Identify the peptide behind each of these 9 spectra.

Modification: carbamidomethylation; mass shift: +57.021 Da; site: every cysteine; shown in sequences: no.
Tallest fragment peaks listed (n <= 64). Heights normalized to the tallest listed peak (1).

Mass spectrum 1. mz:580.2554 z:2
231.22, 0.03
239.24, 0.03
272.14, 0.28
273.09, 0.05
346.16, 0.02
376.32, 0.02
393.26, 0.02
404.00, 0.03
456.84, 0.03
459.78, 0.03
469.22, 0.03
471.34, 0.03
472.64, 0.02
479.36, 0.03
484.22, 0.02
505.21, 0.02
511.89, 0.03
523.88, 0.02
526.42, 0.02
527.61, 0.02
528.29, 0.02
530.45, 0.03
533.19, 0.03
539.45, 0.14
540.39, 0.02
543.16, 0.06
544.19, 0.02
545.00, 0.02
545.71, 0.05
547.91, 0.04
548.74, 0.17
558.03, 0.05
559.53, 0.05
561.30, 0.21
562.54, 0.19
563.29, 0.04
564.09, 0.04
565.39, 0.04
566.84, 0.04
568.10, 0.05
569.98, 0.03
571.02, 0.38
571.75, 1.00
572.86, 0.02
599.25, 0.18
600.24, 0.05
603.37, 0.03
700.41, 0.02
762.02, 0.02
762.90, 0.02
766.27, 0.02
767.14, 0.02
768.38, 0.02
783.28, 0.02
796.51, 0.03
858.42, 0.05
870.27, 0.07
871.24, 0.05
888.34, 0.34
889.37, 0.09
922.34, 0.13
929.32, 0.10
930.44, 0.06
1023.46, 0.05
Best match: MVDNTPDDPR
P(correct): 0.99
Molecular formula: C46H74N14O19S
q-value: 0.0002
Organism: Ceratopteris richardii
Residues whose order the peaks leave open: M1-V2, N4-T5, P6-D8, P9-R10
Fragment ions: {"precursor-H2O(2+)": 571.02, "b8": 888.34, "y2": 272.14, "b5": 561.30, "y5": 599.25, "y8": 929.32, "b8 M+1": 889.37, "b8-H2O": 870.27, "b5-H2O": 543.16, "y8 M+1": 930.44, "y5 M+1": 600.24, "b2": 231.22, "a5": 533.19, "b3": 346.16, "y4-H2O": 484.22}

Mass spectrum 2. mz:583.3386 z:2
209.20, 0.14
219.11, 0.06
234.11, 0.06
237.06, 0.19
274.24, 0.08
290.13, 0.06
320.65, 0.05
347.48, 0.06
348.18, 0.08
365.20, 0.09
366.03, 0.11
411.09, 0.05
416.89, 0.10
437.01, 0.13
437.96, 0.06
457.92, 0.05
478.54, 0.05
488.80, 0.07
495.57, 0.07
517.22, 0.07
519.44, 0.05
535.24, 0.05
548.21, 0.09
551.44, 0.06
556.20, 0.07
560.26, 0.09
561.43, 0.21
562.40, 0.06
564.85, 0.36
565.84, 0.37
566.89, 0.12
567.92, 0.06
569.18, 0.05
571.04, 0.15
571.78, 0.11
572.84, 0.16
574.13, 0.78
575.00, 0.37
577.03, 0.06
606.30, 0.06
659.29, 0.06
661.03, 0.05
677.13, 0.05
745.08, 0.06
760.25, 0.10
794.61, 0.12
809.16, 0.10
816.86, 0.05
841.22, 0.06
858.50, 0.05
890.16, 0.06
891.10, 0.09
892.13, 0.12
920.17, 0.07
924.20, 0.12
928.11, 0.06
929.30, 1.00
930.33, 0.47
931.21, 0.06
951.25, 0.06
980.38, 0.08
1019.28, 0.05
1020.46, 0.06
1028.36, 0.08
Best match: HVAQAVVNLSK
P(correct): 0.99
Molecular formula: C51H88N16O15
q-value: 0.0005
Organism: Ceratopteris richardii
Residues whose order the peaks leave open: V7-L9, S10-K11
Fragment ions: {"y9": 929.30, "precursor-H2O(2+)": 574.13, "y9 M+1": 930.33, "b2": 237.06, "a2": 209.20, "y7(2+)": 366.03, "y5": 560.26, "y10": 1028.36, "y2": 234.11, "y6": 659.29, "b3-H2O": 290.13, "b2-H2O": 219.11, "b6": 606.30, "y8": 858.50}

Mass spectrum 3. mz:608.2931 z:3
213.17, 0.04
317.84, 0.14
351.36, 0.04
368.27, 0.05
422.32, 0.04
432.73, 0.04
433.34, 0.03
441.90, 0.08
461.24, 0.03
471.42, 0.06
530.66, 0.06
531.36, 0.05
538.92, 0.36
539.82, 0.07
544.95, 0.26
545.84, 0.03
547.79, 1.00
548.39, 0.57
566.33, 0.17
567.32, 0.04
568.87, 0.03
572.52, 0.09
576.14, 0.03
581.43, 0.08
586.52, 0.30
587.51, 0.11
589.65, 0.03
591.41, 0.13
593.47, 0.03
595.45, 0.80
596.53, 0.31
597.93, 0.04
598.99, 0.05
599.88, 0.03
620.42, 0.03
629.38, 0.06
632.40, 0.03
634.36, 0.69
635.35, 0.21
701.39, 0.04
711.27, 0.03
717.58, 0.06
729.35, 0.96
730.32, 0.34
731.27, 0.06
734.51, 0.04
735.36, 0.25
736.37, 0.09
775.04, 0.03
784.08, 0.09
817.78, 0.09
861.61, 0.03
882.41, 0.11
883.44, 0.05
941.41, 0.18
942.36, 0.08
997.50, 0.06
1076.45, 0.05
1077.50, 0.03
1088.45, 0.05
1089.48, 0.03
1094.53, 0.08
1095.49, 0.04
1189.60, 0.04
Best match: THVDIYPDFTPDFGAK
P(correct): 0.99
Molecular formula: C85H119N19O26
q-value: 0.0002
Organism: Ceratopteris richardii
Residues whose order the peaks leave open: H2-I5, P11-D12, G14-K16
Fragment ions: {"y10(2+)": 547.79, "b6": 729.35, "b10(2+)": 595.45, "y6": 634.36, "y10-H2O(2+)": 538.92, "b6 M+1": 730.32, "b10-H2O(2+)": 586.52, "b9(2+)": 544.95, "y7": 735.36, "y6 M+1": 635.35, "b8": 941.41, "b5": 566.33, "y6(2+)": 317.84, "y8": 882.41, "y7 M+1": 736.37, "y14-H2O(2+)": 784.08, "y8(2+)": 441.90, "y10": 1094.53, "b8 M+1": 942.36, "y11(2+)": 629.38, "b8(2+)": 471.42, "y9": 997.50, "y8 M+1": 883.44, "b9": 1088.45, "y7(2+)": 368.27, "y10 M+1": 1095.49, "y4": 422.32, "b5 M+1": 567.32, "b10": 1189.60, "y15(2+)": 861.61, "b13(2+)": 775.04, "b9 M+1": 1089.48, "b6-H2O": 711.27}

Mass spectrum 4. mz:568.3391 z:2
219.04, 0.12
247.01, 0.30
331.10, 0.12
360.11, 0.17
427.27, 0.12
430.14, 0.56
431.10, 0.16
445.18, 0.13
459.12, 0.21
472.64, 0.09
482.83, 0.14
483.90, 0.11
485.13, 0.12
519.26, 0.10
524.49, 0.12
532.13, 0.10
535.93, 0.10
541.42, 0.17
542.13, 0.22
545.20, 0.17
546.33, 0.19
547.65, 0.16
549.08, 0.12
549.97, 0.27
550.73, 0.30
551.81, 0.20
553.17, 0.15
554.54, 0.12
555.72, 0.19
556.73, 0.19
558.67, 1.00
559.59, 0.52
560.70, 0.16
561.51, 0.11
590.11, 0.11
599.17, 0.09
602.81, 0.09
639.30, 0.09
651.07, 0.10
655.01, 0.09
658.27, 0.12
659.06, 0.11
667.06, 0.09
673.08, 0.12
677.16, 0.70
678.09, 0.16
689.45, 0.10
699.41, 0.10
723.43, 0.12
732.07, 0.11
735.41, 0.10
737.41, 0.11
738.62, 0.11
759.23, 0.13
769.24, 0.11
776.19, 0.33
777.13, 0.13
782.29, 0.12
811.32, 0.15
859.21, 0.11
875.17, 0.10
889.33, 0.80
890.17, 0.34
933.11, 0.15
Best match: FVLVSSVGVTK
P(correct): 0.98
Molecular formula: C53H90N12O15
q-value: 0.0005
Organism: Ceratopteris richardii
Residues whose order the peaks leave open: F1-V2, S6-K11
Fragment ions: {"y9": 889.33, "y7": 677.16, "y9 M+1": 890.17, "y8": 776.19, "b2": 247.01, "b4": 459.12, "b3": 360.11, "y7 M+1": 678.09, "y8 M+1": 777.13, "y9(2+)": 445.18, "y8-NH3": 759.23, "a2": 219.04, "y5-H2O": 485.13, "y6": 590.11}

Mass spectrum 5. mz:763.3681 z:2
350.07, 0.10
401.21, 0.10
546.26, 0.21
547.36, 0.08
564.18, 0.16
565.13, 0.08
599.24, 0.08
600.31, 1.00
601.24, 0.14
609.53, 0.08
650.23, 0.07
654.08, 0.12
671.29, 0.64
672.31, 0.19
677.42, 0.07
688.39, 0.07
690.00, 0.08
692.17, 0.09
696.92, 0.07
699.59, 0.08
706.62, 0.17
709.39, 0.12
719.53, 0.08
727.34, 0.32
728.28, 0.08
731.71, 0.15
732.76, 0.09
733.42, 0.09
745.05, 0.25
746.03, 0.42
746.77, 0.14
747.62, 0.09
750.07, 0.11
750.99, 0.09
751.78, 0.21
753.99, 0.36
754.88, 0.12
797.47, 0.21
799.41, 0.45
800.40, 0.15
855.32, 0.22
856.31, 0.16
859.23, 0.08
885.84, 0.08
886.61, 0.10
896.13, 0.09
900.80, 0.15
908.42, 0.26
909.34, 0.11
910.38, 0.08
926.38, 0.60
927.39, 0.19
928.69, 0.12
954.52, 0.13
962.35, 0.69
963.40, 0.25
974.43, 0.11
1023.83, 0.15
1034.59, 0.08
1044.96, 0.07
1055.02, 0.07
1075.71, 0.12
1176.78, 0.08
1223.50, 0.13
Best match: AYDTLYQAPAEQR
P(correct): 0.99
Molecular formula: C67H100N18O23
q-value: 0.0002
Organism: Ceratopteris richardii
Residues whose order the peaks leave open: A1-D3, T4-L5, P9-E11, Q12-R13
Fragment ions: {"y5": 600.31, "y8": 962.35, "y6": 671.29, "b8": 926.38, "y7": 799.41, "precursor-H2O(2+)": 753.99, "b6": 727.34, "b8-H2O": 908.42, "y8 M+1": 963.40, "b7": 855.32, "b5-H2O": 546.26, "b8 M+1": 927.39, "y6 M+1": 672.31, "b5": 564.18, "b7 M+1": 856.31, "y7 M+1": 800.40, "y5 M+1": 601.24, "b11": 1223.50, "b3": 350.07, "b5-H2O M+1": 547.36, "b6 M+1": 728.28}

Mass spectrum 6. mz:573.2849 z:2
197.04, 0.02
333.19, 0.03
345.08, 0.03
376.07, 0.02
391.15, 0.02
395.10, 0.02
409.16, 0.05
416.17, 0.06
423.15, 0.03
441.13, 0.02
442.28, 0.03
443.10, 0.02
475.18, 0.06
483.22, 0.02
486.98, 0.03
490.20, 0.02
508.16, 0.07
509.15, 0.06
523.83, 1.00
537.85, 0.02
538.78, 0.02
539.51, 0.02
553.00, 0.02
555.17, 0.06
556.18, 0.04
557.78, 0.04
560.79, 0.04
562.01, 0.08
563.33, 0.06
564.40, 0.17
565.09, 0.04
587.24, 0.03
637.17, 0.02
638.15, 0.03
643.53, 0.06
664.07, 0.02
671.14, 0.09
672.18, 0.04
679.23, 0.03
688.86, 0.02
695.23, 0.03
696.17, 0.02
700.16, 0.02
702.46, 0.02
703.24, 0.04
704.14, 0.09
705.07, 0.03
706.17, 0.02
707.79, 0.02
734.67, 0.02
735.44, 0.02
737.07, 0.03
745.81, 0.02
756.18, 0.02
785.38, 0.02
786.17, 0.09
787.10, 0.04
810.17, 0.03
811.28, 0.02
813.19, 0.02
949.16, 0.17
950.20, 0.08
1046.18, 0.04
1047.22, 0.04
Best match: VPYDYVFSR
P(correct): 0.99
Molecular formula: C55H76N12O15
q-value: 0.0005
Organism: Ceratopteris richardii
Residues whose order the peaks leave open: F7-R9
Fragment ions: {"y8(2+)": 523.83, "y7": 949.16, "precursor-H2O(2+)": 564.40, "y5": 671.14, "y6": 786.17, "y7 M+1": 950.20, "y4": 508.16, "y3": 409.16, "y8": 1046.18, "y8 M+1": 1047.22, "y5 M+1": 672.18, "y6 M+1": 787.10, "b6": 737.07, "b5": 638.15, "b2": 197.04}

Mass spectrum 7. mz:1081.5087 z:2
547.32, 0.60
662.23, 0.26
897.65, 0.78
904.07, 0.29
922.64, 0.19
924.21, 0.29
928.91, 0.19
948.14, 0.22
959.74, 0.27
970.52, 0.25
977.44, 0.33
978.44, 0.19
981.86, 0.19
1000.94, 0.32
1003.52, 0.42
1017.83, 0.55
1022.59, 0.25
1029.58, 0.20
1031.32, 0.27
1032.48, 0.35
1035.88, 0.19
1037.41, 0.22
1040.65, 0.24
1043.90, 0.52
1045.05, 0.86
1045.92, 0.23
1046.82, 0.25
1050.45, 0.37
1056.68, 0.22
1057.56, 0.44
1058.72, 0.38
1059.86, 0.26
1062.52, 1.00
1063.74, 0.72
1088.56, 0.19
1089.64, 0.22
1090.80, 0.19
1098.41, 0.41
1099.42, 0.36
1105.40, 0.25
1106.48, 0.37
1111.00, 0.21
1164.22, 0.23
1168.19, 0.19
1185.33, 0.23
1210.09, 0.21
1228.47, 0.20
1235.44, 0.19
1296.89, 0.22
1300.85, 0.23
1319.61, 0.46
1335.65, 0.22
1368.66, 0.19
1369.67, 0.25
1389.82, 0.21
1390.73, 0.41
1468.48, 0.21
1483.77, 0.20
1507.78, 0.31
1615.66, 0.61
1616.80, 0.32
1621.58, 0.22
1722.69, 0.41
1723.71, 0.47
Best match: GVIGITNGMDVQEWDPSTDK
P(correct): 0.90
Molecular formula: C92H144N24O34S
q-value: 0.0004
Organism: Ceratopteris richardii
Residues whose order the peaks leave open: G1-V2, I3-I5, G8-M9, D10-V11, E13-W14, P16-K20
Fragment ions: {"b15": 1615.66, "y5": 547.32, "y15 M+1": 1723.71, "y11": 1319.61, "b11": 1057.56, "y18(2+)": 1003.52, "y15": 1722.69, "y8": 977.44, "b15 M+1": 1616.80, "y13": 1507.78, "y6": 662.23, "y9": 1105.40, "y14": 1621.58, "b14-NH3": 1483.77, "a11": 1029.58, "y9-NH3": 1088.56, "y8 M+1": 978.44}

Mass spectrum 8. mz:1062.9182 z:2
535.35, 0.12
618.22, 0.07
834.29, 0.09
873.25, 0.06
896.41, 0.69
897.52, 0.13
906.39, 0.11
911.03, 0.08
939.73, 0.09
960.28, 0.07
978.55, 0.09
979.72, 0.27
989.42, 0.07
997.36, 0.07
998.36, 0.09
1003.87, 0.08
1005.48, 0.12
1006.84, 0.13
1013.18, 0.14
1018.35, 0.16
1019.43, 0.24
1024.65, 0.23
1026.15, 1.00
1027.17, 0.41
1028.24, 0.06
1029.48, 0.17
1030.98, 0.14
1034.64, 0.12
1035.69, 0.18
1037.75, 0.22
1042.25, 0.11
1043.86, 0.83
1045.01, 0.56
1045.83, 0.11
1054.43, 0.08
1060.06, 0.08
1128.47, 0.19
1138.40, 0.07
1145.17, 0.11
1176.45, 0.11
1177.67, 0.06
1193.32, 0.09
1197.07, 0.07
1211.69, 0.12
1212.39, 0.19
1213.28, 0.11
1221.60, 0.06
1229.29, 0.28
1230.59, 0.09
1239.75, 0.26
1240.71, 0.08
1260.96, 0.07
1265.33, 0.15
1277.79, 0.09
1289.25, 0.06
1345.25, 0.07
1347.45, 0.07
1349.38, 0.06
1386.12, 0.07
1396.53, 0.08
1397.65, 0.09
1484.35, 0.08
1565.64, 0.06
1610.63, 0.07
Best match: SDYDSCSAGNATPYTDGDTK
P(correct): 0.90
Molecular formula: C85H125N23O39S
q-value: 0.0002
Organism: Ceratopteris richardii
Residues whose order the peaks leave open: D2-C6, S7-A8, G9-A11, P13-T15, D16-K20
Fragment ions: {"y8": 896.41, "y12": 1239.75, "y19(2+)": 1019.43, "b11": 1128.47, "b12-NH3": 1212.39, "y8 M+1": 897.52, "y5": 535.35, "b12-NH3 M+1": 1213.28, "y14": 1397.65, "y12 M+1": 1240.71, "y6-H2O": 618.22, "y9": 997.36, "y12-H2O": 1221.60}

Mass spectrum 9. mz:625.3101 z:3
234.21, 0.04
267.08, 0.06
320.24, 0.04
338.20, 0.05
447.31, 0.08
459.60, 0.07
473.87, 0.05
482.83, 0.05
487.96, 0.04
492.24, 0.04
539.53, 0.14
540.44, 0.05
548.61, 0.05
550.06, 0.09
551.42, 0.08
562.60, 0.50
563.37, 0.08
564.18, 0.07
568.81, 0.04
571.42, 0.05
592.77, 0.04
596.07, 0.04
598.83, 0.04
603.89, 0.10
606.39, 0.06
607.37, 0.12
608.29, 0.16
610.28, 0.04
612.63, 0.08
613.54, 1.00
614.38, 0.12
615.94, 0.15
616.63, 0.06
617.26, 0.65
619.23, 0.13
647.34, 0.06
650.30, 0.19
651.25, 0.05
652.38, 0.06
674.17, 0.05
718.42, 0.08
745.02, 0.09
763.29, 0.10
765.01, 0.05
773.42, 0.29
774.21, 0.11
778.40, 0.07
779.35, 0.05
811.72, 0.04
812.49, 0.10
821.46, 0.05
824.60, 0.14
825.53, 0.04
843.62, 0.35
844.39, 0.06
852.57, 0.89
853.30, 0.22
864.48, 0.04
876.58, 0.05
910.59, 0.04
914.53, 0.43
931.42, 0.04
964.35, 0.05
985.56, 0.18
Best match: GLGTGGKPELGEQSAEESK
P(correct): 0.99
Molecular formula: C77H128N22O32
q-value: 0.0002
Residues whose order the peaks leave open: G1-L2, G3-T4, G6-K7, P8-E9, G11-E12, S14-A15
Fragment ions: {"y17(2+)": 852.57, "y17-H2O(2+)": 843.62, "y15(2+)": 773.42, "y6": 650.30, "y10(2+)": 539.53, "y11(2+) or b13-H2O(2+)": 603.89, "y14(2+)": 745.02, "b13(2+)": 612.63, "y7": 778.40, "y12(2+)": 652.38, "y9": 964.35, "b7": 571.42, "y7 M+1": 779.35, "y9(2+)": 482.83, "y4": 492.24, "b10": 910.59, "y2": 234.21, "b18(2+)": 864.48}

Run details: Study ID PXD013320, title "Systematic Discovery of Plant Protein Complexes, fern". The biological material was derived from Ceratopteris richardii. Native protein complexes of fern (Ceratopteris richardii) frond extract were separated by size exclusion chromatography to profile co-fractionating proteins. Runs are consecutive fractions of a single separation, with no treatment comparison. The digest was prepared with trypsin. Run on Orbitrap Fusion. Fragment masses are of low resolution, good to about 0.5 m/z.